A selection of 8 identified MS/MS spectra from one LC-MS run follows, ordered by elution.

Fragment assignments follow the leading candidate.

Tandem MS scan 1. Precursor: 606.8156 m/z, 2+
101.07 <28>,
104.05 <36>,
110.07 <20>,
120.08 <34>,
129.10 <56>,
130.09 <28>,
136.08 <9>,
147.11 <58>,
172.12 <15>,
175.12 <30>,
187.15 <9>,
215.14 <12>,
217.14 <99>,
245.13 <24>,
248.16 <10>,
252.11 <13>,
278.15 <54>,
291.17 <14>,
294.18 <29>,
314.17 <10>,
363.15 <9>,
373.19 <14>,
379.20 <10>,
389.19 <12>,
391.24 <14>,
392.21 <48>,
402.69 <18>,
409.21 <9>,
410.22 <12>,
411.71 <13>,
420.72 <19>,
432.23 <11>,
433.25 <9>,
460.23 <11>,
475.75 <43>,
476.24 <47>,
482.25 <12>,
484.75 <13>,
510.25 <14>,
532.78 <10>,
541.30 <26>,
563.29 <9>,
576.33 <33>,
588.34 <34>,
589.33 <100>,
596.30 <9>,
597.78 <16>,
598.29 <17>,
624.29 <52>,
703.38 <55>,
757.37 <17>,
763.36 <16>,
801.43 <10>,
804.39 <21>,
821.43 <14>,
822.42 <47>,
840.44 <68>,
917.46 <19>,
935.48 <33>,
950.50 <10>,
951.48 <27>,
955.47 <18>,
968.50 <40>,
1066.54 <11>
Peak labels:
- y1 +K, 147.11
- y2 +M, 278.15
- y3 +I, 391.24
- y5 +PT, 589.33
- y6 +N, 703.38
- y7 +H, 840.44
- y7^2+, 420.72
- y8 +Q, 968.50
- y8^2+, 484.75
- y9^2+ +I, 541.30
- b2 +MI, 245.13
- b3 +Q, 373.19
- b4 +H, 510.25
- b5 +N, 624.29
- b8 +PTI, 935.48
- y1-18, 129.10
- y1-17, 130.09
- y8-17, 951.48
- y8-18^2+, 475.75
- y8-17^2+, 476.24
- y9-17^2+, 532.78
- b7-18, 804.39
- b7-18^2+, 402.69
- b8-18, 917.46
- a2, 217.14
- a4, 482.25
- internal-TI-28, 187.15
- internal-TI, 215.14
- internal-HN, 252.11
- Imm-Q, 101.07
- Imm-M, 104.05
- Imm-H, 110.07
Peptide: MIQHNPTIMK
Probability: 0.99
Calculated mass: 1211.6155 Da | Precursor neutral mass: 1211.617 Da

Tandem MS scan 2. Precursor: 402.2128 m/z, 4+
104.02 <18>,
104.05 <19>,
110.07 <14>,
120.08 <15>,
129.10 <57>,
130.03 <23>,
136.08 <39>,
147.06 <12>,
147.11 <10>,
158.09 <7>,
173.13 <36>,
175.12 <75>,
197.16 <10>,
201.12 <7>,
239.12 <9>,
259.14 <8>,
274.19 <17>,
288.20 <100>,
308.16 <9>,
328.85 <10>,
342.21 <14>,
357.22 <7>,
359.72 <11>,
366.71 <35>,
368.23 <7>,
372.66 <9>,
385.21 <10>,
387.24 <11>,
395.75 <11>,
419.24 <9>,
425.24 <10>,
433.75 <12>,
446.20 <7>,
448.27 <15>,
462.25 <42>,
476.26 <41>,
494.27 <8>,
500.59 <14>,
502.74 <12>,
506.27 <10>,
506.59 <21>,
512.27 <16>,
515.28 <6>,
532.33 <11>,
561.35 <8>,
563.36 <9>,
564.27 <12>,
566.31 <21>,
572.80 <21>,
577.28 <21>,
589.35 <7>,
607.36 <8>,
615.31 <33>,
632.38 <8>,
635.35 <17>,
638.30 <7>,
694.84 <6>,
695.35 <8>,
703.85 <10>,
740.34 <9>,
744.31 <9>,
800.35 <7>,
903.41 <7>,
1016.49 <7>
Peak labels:
- y1 +R, 175.12
- y2 +L, 288.20
- y3 +C[+71.0371], 462.25
- y4 +D, 577.28
- y5 +Y, 740.34
- b6^2+, 368.23
- b7^2+ +M, 433.75
- b8^2+ +Y, 515.28
- b9^2+ +D, 572.80
- y1-17, 158.09
- b6-17^2+, 359.72
- b7-17^2+, 425.24
- internal-DKLH, 494.27
- Imm-M, 104.05
- Imm-H, 110.07
- Imm-Y, 136.08
Peptide: KLDKLHMYDC[+71.0371]LR
Probability: 0.90
Precursor neutral mass: 1604.822 Da

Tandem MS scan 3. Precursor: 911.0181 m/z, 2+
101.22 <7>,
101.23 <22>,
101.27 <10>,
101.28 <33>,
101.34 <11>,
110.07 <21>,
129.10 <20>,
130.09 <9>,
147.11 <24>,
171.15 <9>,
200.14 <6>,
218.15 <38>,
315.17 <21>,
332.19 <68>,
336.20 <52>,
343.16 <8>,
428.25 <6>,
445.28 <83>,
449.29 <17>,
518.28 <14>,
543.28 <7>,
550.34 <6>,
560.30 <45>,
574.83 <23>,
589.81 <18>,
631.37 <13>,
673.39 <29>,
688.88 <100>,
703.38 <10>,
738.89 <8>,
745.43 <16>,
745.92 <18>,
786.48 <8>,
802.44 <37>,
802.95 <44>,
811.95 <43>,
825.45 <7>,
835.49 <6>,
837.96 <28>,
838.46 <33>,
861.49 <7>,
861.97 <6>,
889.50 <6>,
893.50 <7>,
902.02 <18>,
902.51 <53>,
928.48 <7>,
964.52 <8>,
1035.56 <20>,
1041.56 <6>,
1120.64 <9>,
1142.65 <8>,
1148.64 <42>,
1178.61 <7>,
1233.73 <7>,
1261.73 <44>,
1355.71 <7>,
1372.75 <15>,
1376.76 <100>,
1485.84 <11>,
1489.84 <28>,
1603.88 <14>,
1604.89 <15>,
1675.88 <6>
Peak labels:
- y1 +K, 147.11
- y2 +A, 218.15
- y3 +N, 332.19
- y4 +I, 445.28
- y5 +D, 560.30
- y6 +I, 673.39
- y7 +I, 786.48
- y10 +REA, 1142.65
- y12 +TE, 1372.75
- y13 +L, 1485.84
- y14^2+ +H, 811.95
- y15^2+ +V, 861.49
- b3 +VVH, 336.20
- b4 +L, 449.29
- b5 +T, 550.34
- b7 +ER, 835.49
- b8 +E, 964.52
- b9 +A, 1035.56
- b9^2+, 518.28
- b10 +I, 1148.64
- b10^2+, 574.83
- b11 +I, 1261.73
- b11^2+, 631.37
- b12 +D, 1376.76
- b12^2+, 688.88
- b13 +I, 1489.84
- b13^2+, 745.43
- b14 +N, 1603.88
- b14^2+, 802.44
- b15^2+ +A, 837.96
- y1-18, 129.10
- y1-17, 130.09
- y2-18, 200.14
- y3-17, 315.17
- y4-17, 428.25
- y5-17, 543.28
- y12-17, 1355.71
- y14-18, 1604.89
- y14-18^2+, 802.95
- a2, 171.15
- a11, 1233.73
- parent-18^2+, 902.02
- parent-17^2+, 902.51
- internal-DIN, 343.16
- Imm-H, 110.07
- b13^2+ M+1, 745.92
- b15^2+ M+1, 838.46
Peptide: VVHLTEREAIIDINAK
Probability: 0.99
Calculated mass: 1820.0156 Da | Precursor neutral mass: 1820.022 Da

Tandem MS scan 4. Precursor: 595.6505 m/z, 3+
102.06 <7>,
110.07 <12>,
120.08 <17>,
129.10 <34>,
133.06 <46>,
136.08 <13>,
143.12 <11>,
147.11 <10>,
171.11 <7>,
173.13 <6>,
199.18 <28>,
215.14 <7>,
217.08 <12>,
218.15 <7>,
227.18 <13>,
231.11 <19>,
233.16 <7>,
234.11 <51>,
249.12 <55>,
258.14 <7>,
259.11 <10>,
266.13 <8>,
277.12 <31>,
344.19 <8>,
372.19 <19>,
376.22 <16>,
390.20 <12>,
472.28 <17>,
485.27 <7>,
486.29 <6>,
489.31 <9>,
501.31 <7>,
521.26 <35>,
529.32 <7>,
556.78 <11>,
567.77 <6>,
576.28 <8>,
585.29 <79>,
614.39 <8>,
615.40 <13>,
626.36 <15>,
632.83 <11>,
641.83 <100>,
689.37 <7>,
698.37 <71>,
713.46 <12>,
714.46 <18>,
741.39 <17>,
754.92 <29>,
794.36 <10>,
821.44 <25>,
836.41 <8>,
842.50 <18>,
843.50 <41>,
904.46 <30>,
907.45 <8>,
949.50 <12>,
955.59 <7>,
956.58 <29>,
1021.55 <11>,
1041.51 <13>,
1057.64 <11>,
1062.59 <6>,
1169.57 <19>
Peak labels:
- y1 +K, 147.11
- y2 +A, 218.15
- y4 +GT, 376.22
- y5 +I, 489.31
- y6 +H, 626.36
- y7 +D, 741.39
- y8 +Y, 904.46
- y9 +H, 1041.51
- y9^2+, 521.26
- y10^2+ +A, 556.78
- y11 +G, 1169.57
- y11^2+, 585.29
- y12^2+ +I, 641.83
- y13^2+ +I, 698.37
- y14^2+ +I, 754.92
- b2 +EF, 277.12
- b3 +I, 390.20
- y1-18, 129.10
- y5-17, 472.28
- y11-18^2+, 576.28
- y12-18^2+, 632.83
- y13-18^2+, 689.37
- b2-18, 259.11
- b3-18, 372.19
- b4-18, 485.27
- a1, 102.06
- a2, 249.12
- internal-IG-28, 143.12
- internal-IG, 171.11
- internal-II-28, 199.18
- internal-II, 227.18
- internal-GAH, 266.13
- Imm-H, 110.07
- Imm-F, 120.08
- Imm-Y, 136.08
Peptide: EFIIIGAHYDHIGTAK
Probability: 0.99
Calculated mass: 1783.9257 Da | Precursor neutral mass: 1783.930 Da
Likely also present: KVSSVLVEITN (2+), giving y1 133.06, y2 234.11, b5 501.31, b6 614.39, b7 713.46, b8 842.50

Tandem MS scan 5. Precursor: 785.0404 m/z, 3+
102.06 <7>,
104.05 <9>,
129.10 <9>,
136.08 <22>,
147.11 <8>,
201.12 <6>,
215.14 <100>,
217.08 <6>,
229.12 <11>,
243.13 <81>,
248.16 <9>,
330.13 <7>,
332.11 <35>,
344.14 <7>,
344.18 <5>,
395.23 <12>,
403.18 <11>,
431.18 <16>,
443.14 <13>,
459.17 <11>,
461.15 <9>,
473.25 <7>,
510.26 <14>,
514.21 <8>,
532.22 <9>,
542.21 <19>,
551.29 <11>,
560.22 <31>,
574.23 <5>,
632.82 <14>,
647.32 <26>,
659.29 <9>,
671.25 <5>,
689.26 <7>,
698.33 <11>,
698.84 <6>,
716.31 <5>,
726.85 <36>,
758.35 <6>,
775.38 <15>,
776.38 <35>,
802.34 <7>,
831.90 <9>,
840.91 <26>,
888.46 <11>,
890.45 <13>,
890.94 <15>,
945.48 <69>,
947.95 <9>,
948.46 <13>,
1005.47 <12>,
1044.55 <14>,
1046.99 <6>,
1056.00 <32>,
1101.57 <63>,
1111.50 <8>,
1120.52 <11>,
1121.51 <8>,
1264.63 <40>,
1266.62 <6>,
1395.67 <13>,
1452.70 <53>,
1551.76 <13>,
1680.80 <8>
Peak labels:
- y1 +K, 147.11
- y2 +T, 248.16
- y3 +F, 395.23
- y4 +D, 510.26
- y5 +H, 647.32
- y6 +Q, 775.38
- y7 +L, 888.46
- y8 +G, 945.48
- y8^2+, 473.25
- y9 +V, 1044.55
- y10 +G, 1101.57
- y10^2+, 551.29
- y11 +Y, 1264.63
- y11^2+, 632.82
- y12 +M, 1395.67
- y13 +G, 1452.70
- y13^2+, 726.85
- y14 +V, 1551.76
- y14^2+, 776.38
- y15 +E, 1680.80
- y15^2+, 840.91
- y16^2+ +V, 890.45
- y17^2+ +D, 947.95
- y18^2+ +D, 1005.47
- y19^2+ +T, 1056.00
- y20^2+ +E, 1120.52
- b2 +IE, 243.13
- b3 +T, 344.18
- b5 +DD, 574.23
- b7 +VE, 802.34
- y1-18, 129.10
- y6-17, 758.35
- y15-18^2+, 831.90
- y19-18^2+, 1046.99
- y20-18^2+, 1111.50
- a2, 215.14
- internal-VE-28, 201.12
- internal-TD, 217.08
- internal-VE, 229.12
- internal-DDV, 330.13
- internal-TDD, 332.11
- internal-TDDV, 431.18
- internal-ETDD, 461.15
- Imm-E, 102.06
- Imm-M, 104.05
- Imm-Y, 136.08
- y17^2+ M+1, 948.46
Peptide: IETDDVEVGMYGVGLQHDFTK
Probability: 0.99
Calculated mass: 2352.0944 Da | Precursor neutral mass: 2352.099 Da

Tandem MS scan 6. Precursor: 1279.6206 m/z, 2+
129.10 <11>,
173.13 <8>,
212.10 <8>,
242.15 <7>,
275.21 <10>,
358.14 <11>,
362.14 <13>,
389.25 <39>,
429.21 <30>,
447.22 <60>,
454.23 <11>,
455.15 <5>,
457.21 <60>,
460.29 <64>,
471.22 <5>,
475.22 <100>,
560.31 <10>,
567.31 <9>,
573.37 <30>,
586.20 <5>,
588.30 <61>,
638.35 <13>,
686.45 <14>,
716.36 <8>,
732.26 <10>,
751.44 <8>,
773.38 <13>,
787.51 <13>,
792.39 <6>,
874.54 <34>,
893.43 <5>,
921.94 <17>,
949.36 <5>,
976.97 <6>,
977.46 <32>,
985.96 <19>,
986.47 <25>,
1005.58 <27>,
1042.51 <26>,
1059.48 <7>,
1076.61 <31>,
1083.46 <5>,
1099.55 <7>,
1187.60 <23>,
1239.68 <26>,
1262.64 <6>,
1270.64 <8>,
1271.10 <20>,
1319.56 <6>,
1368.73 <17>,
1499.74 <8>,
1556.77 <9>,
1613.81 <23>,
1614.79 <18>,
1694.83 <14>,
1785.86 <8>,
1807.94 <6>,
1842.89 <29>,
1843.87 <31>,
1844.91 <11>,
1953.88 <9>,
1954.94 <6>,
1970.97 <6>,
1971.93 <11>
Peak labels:
- y2 +KK, 275.21
- y4 +GG, 389.25
- y5 +A, 460.29
- y6 +I, 573.37
- y7 +L, 686.45
- y8 +T, 787.51
- y9 +S, 874.54
- y10 +M, 1005.58
- y11 +A, 1076.61
- y12 +Y, 1239.68
- y13 +E, 1368.73
- y14 +M, 1499.74
- y15 +G, 1556.77
- y16 +G, 1613.81
- y18 +GD, 1785.86
- y18^2+, 893.43
- y19 +G, 1842.89
- y19^2+, 921.94
- y20^2+ +Q, 985.96
- y21^2+ +I, 1042.51
- b3 +(pyro)-QYS, 362.14
- b4 +I, 475.22
- b5 +I, 588.30
- b6 +Q, 716.36
- b7 +G, 773.38
- b11, 1059.48
- b13 +ME, 1319.56
- y1-18, 129.10
- y20-17, 1953.88
- y20-18^2+, 976.97
- y20-17^2+, 977.46
- b4-18, 457.21
- a4, 447.22
- a5, 560.31
- parent-17^2+, 1271.10
- internal-IQ, 242.15
- internal-QGGD, 358.14
- y20^2+ M+1, 986.47
Peptide: (pyro)-QYSIIQGGDGGMEYAMSTLIAGGKK
Probability: 0.99
Calculated mass: 2557.2193 Da | Precursor neutral mass: 2557.227 Da

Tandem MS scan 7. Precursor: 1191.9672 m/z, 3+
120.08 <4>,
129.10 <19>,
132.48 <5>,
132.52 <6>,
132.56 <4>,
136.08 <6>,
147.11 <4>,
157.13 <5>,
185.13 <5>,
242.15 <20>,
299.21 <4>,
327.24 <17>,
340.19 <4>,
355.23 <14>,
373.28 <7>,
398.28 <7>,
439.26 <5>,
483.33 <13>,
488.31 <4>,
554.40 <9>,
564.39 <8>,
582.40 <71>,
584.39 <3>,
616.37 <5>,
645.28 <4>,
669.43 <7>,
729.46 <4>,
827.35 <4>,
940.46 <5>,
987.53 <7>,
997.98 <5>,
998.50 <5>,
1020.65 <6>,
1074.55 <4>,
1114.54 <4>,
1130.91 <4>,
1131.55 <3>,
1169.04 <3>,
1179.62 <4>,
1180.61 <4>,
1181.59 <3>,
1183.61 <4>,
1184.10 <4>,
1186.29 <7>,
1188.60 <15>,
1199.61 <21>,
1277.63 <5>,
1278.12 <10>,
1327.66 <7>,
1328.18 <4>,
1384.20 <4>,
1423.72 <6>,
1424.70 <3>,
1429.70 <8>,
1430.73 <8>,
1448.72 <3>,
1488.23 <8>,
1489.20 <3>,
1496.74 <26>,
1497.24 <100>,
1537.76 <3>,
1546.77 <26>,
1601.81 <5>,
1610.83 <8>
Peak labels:
- y1 +K, 147.11
- y3 +LL, 373.28
- y4 +D, 488.31
- y5 +Q, 616.37
- y6 +I, 729.46
- y8 +EE, 987.53
- y10 +PD, 1199.61
- y12 +TE, 1429.70
- y22^2+, 1277.63
- y26^2+, 1496.74
- b2 +AI, 185.13
- b3 +G, 242.15
- b4 +L, 355.23
- b5 +K, 483.33
- b6 +V, 582.40
- b10, 1020.65
- y1-18, 129.10
- y10-18, 1181.59
- y26-17^2+, 1488.23
- y27-17^2+, 1537.76
- y28-17^2+, 1601.81
- b6-18, 564.39
- b22-17^2+, 1179.62
- a2, 157.13
- a4, 327.24
- parent-17^3+, 1186.29
- internal-GLK, 299.21
- internal-PEL, 340.19
- internal-GLKV, 398.28
- internal-VPEL, 439.26
- Imm-F, 120.08
- y22^2+ M+1, 1278.12
Peptide: AIGLKVPELVFANLDDSFSKTEPDEEIQDLLK
Probability: 0.90
Calculated mass: 3572.8502 Da | Precursor neutral mass: 3572.880 Da

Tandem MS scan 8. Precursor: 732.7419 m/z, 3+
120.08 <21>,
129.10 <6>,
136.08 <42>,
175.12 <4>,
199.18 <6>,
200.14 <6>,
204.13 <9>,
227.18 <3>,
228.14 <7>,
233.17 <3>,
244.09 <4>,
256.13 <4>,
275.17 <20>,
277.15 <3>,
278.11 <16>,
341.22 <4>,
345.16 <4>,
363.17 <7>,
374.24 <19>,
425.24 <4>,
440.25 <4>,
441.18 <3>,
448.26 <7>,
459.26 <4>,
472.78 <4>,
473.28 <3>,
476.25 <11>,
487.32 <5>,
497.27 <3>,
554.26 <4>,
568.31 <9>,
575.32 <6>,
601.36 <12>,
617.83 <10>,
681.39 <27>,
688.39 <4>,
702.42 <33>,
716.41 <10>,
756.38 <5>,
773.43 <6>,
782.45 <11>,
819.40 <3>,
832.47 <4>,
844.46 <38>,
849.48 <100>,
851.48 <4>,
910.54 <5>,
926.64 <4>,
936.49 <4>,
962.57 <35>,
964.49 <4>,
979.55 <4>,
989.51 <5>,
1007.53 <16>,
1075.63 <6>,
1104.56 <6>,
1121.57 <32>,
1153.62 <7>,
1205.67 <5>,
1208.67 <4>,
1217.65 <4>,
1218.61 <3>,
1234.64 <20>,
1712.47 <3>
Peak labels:
- y2 +GK, 204.13
- y3 +A, 275.17
- y4 +V, 374.24
- y5 +I, 487.32
- y6 +N, 601.36
- y7 +T, 702.42
- y8 +F, 849.48
- y8^2+, 425.24
- y9 +I, 962.57
- b3 +APS, 256.13
- b5 +LA, 440.25
- b6 +Q, 568.31
- b7 +L, 681.39
- b8 +Y, 844.46
- b9 +Y, 1007.53
- b10 +N, 1121.57
- b11 +L, 1234.64
- y1-18, 129.10
- b9-18, 989.51
- a3, 228.14
- internal-LI-28, 199.18
- internal-LI, 227.18
- internal-LY, 277.15
- internal-YN, 278.11
- internal-NLI, 341.22
- internal-FTN-18, 345.16
- internal-FTN, 363.17
- internal-YYN, 441.18
- internal-AQLY, 476.25
- internal-PSLAQ, 497.27
- internal-LYYN, 554.26
- Imm-F, 120.08
- Imm-Y, 136.08
Peptide: APSLAQLYYNLIFTNIVAGK
Probability: 0.99
Calculated mass: 2195.1990 Da | Precursor neutral mass: 2195.204 Da

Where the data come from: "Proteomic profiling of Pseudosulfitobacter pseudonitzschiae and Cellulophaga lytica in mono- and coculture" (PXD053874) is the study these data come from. The study's record names Cellulophaga lytica and Pseudosulfitobacter pseudonitzschiae. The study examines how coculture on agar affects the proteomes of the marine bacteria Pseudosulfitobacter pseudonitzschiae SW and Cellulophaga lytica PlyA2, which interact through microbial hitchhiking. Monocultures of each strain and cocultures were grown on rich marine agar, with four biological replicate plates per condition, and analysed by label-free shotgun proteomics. The sample: material: cells from agar colonies; medium: RMAR agar (1.2% agar). Proteins were digested with trypsin. The instrument was Orbitrap Exploris 480, and the fragmentation method was HCD.